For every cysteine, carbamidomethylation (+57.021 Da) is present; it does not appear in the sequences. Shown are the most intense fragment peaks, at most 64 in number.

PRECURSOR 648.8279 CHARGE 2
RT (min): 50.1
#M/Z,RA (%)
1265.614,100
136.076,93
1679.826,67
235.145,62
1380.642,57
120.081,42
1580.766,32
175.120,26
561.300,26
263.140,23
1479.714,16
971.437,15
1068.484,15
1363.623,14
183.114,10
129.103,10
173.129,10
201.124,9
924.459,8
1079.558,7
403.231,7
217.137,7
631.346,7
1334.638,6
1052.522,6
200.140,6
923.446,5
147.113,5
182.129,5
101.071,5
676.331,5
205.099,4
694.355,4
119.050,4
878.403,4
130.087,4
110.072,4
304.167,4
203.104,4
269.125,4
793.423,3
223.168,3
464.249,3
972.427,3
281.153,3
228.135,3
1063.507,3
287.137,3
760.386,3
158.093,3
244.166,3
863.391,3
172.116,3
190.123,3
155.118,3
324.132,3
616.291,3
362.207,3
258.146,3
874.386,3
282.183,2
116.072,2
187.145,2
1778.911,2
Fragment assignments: y1 = 175.120, y5 = 694.355, y6 = 793.423, y7 = 924.459, y8 = 1052.522, y1-NH3 = 158.093, a2 = 217.137, Q immonium = 101.071, Y immonium = 136.076
Potential peptides:
  MIQMVQEYVR (confident)
Modifications: none; Calculated monoisotopic mass: 1295.6366 Da; Error: +3.6 ppm; Explained intensity: 19%; Source protein: Cof-like hydrolase (FUT82_11570, A0A0B7GVP6); Order not fixed by the main ion series: M1-I2, Q6-V9
Likely interfering peptide: YVVTVNGERYEVEVER (3+, m/z 647.66): b2 = 263.140, b3 = 362.207, y3 = 403.231, y5 = 631.346, y6 = 760.386, y7 = 923.446, y8 = 1079.558, y10 = 1265.614

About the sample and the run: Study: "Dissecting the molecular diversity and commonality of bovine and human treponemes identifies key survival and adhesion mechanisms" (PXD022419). Sample conditions: material: cell pellet. The peptides result from digestion with trypsin. Run on Q Exactive.